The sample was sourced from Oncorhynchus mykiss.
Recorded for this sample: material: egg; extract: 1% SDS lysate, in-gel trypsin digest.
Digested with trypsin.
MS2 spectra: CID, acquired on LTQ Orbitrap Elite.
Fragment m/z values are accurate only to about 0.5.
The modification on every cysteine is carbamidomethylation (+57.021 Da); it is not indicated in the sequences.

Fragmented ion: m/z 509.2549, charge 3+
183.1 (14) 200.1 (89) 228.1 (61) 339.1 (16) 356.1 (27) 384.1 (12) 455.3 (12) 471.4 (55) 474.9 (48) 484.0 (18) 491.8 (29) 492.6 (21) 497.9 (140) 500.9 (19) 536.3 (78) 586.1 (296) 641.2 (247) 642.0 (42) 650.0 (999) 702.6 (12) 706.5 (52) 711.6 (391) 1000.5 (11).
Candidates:
  NLQVASFTYSHMK	high
PTMs: none; Explained intensity: 73%; Observed mass: 1524.743 Da; Peptide ends: one end was not made by the enzyme
Annotation: a2 = 200.1 | b2 = 228.1 | b3 = 356.1 | b4 = 455.3 | y12+++ = 471.4 | y8-H2O++ = 491.8 | y9++ = 536.3 | y10++ = 586.1 | y11-H2O++ or y11-NH3++ = 641.2 | y11++ = 650.0 | y12++ = 706.5 | y8 = 1000.5